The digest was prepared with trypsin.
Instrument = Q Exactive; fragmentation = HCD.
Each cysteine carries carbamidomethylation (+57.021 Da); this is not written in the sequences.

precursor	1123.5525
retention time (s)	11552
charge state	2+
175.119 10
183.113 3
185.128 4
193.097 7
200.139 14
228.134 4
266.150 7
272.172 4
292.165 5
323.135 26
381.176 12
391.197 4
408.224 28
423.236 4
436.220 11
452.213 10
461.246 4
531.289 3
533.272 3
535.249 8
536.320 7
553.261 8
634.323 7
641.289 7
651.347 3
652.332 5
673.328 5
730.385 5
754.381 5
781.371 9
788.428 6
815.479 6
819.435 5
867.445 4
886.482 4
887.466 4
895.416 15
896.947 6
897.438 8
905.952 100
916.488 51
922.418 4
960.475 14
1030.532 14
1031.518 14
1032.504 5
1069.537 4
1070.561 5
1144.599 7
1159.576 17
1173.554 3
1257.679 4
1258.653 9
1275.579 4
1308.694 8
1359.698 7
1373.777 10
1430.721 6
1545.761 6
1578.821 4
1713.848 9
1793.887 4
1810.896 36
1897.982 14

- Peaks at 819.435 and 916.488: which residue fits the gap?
  Taking the difference yields 97.053, in agreement with proline (P), residue mass 97.053.

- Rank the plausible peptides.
  [-17.0265]-QPNIPPADATVENPPADLFTR
Estimated confidence: 90%
Not ruled out: nothing close

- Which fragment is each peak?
  * 905.95 = y17 2+
* 916.49 = y8
* 1810.90 = y17
* 408.22 = a4
* 323.14 = b3
* 1159.58 = y10
* 200.14 = internal NI-CO
* 1030.53 = y9
* 381.18 = internal PPAD
* 436.22 = b4
* 452.21 = internal PPADA
* 175.12 = y1
* 1258.65 = y11
* 1713.85 = y16
* 897.44 = y17-NH3 2+
* 553.26 = internal PPADAT
* 266.15 = internal PPA
* 634.32 = y5-NH3
* 536.32 = y4
* 1359.70 = y12
* 1545.76 = y14
* 1430.72 = y13
* 896.95 = y17-H2O 2+
* 819.44 = y7
* 1069.54 = b11-H2O
* 423.24 = y3
* 1793.89 = y17-NH3
* 228.13 = internal NI
* 651.35 = y5
* 533.27 = b5

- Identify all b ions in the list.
  b3, b4 and b5.

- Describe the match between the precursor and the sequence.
  Theory gives m/z 1123.5580; the error is then -4.9 ppm.